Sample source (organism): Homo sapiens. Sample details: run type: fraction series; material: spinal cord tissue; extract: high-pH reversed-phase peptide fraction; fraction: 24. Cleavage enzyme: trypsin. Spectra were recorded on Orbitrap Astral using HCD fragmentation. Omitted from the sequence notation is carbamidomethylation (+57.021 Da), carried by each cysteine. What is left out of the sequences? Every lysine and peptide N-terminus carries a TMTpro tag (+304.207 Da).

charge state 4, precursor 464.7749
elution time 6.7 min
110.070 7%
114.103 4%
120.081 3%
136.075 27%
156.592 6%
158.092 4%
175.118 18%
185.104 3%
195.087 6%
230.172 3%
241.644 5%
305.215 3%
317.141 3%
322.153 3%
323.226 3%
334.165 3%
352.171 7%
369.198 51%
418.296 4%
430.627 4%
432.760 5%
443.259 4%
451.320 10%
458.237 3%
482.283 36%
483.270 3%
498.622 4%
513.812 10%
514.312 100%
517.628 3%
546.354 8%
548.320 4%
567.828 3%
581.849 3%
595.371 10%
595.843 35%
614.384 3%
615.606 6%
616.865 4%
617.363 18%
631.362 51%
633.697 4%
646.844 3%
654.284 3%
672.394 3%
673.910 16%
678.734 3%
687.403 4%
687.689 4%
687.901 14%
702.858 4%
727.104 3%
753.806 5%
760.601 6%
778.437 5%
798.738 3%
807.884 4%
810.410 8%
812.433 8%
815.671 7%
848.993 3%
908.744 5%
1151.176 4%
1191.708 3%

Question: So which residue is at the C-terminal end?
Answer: Residue: arginine (R).

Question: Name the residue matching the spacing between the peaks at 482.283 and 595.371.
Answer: The match is leucine or isoleucine (L/I): gap 113.088, residue mass 113.084.

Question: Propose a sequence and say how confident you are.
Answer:
  AGLLRPDYALLGHR (prob. 99%)

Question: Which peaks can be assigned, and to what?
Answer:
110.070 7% immonium H
114.103 4% unknown
120.081 3% unknown
136.075 27% immonium Y
156.592 6% y2++
158.092 4% y1-NH3
175.118 18% y1
185.104 3% y3++
195.087 6% int GH
230.172 3% unknown
241.644 5% y4++
305.215 3% whole tag
317.141 3% unknown
322.153 3% unknown
323.226 3% unknown
334.165 3% unknown
352.171 7% y3-NH3
369.198 51% y3
418.296 4% unknown
430.627 4% unknown
432.760 5% unknown
443.259 4% unknown
451.320 10% unknown
458.237 3% unknown
482.283 36% y4
483.270 3% unknown
498.622 4% unknown
513.812 10% unknown
514.312 100% b7++
517.628 3% unknown
546.354 8% b3
548.320 4% unknown
567.828 3% unknown
581.849 3% unknown
595.371 10% y5
595.843 35% b8++
614.384 3% unknown
615.606 6% unknown
616.865 4% unknown
617.363 18% unknown
631.362 51% b9++
633.697 4% unknown
646.844 3% unknown
654.284 3% unknown
672.394 3% unknown
673.910 16% unknown
678.734 3% unknown
687.403 4% unknown
687.689 4% unknown
687.901 14% b10++
702.858 4% unknown
727.104 3% unknown
753.806 5% unknown
760.601 6% unknown
778.437 5% unknown
798.738 3% unknown
807.884 4% unknown
810.410 8% unknown
812.433 8% y7-NH3
815.671 7% unknown
848.993 3% unknown
908.744 5% unknown
1151.176 4% unknown
1191.708 3% unknown